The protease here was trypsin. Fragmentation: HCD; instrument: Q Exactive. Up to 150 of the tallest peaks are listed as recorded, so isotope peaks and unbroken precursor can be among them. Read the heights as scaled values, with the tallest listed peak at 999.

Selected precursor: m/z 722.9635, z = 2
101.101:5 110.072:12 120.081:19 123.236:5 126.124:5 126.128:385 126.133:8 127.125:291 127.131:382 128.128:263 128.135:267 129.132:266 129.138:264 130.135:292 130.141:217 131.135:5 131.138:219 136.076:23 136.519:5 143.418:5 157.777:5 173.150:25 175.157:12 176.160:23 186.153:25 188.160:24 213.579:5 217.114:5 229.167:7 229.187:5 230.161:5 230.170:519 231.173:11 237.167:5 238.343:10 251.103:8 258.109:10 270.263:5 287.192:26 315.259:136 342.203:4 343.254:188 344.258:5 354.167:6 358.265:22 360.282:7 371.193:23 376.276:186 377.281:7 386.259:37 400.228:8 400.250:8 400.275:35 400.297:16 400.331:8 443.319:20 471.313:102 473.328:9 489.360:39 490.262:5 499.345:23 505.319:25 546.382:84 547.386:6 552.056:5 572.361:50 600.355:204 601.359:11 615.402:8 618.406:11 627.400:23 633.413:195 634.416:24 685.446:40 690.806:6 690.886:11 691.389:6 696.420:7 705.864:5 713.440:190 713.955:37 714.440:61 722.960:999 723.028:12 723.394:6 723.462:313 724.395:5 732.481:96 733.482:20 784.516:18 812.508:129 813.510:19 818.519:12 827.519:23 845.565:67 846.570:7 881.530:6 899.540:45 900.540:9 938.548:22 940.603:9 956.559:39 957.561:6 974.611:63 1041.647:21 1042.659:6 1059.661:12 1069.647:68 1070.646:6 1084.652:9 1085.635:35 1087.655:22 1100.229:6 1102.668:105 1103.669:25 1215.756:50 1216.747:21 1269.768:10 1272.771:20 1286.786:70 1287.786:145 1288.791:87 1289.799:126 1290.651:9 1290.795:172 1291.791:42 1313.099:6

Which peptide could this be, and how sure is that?
[TMT6plex]-IQELVSGLK[TMT6plex] (near certain, 99%)

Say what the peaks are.
126.124 -> tag reporter, 126.128 -> tag reporter, 126.133 -> tag reporter, 127.125 -> tag reporter, 127.131 -> tag reporter, 128.128 -> tag reporter, 128.135 -> tag reporter, 129.132 -> tag reporter, 129.138 -> tag reporter, 130.135 -> tag reporter, 130.141 -> tag reporter, 131.135 -> tag reporter, 131.138 -> tag reporter, 230.170 -> cleaved tag, 231.173 -> cleaved tag iso1, 258.109 -> QE internal, 315.259 -> a1, 342.203 -> ELV internal, 343.254 -> b1, 344.258 -> b1 iso1, 358.265 -> y1-H2O, 371.193 -> QEL internal, 376.276 -> y1, 377.281 -> y1 iso1, 443.319 -> a2, 471.313 -> b2, 489.360 -> y2, 546.382 -> y3, 547.386 -> y3 iso1, 572.361 -> a3, 600.355 -> b3, 601.359 -> b3 iso1, 615.402 -> y4-H2O, 633.413 -> y4, 634.416 -> y4 iso1, 685.446 -> a4, 696.420 -> b4-NH3, 713.440 -> b4, 713.955 -> precursor-H2O^2, 714.440 -> b4 iso1, 722.960 -> precursor^2, 723.462 -> precursor^2 iso1, 732.481 -> y5, 733.482 -> y5 iso1, 784.516 -> a5, 812.508 -> b5, 813.510 -> b5 iso1, 845.565 -> y6, 846.570 -> y6 iso1, 881.530 -> b6-H2O, 899.540 -> b6, 900.540 -> b6 iso1, 938.548 -> b7-H2O, 956.559 -> b7, 957.561 -> b7 iso1, 974.611 -> y7, 1041.647 -> a8, 1042.659 -> a8 iso1, 1069.647 -> b8, 1070.646 -> b8 iso1, 1084.652 -> y8-H2O, 1085.635 -> y8-NH3, 1102.668 -> y8, 1103.669 -> y8 iso1

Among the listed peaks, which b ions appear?
b1, b2, b3, b4, b5, b6, b7 and b8.

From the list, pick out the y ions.
y1, y2, y3, y4, y5, y6, y7 and y8.

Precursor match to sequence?
Calculated m/z: 722.9606; error: +4.0 ppm.

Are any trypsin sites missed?
None present.